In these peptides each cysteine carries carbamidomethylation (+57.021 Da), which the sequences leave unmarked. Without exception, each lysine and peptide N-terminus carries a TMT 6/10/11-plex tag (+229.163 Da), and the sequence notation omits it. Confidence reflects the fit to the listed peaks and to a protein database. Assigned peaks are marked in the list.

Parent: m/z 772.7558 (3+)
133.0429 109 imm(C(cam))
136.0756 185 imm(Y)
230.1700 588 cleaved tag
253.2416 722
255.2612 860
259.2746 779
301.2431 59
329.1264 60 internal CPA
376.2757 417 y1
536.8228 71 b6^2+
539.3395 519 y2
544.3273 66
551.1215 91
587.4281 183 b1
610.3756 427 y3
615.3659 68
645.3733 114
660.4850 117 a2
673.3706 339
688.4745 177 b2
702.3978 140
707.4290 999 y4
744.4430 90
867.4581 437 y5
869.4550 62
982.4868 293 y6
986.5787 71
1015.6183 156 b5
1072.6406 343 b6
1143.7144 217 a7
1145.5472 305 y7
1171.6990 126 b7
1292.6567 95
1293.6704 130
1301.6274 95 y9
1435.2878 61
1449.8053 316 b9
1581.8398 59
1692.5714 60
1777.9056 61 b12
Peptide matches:
#1 KTPTEGVYDCPAYK (prob. 99%)
Elemental formula: C96[13C]12H169N20[15N]3O30S
Precursor error: +0.7 ppm
Intensity explained: 62%
Cleavages seen: 11 of 13
From protein: Uncharacterized protein (MGAL_10B083861, A0A8B6GFG3)
Position in protein: 928-941
Protein's organism: Mytilus galloprovincialis
Precursor neutral mass: 2315.246 Da
Order taken from the database: P3-E5

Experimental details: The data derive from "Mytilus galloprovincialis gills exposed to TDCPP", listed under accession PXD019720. Derived from Mytilus galloprovincialis. Experimental condition: run type: fraction series; material: gills; mixed conditions: control, solvent control (acetone) and TDCPP 10 µg/L at 7 and 28 days; extract: high pH reversed-phase peptide fraction; fraction: fraction 5. Protease used: trypsin. Instrument used: LTQ Orbitrap Elite.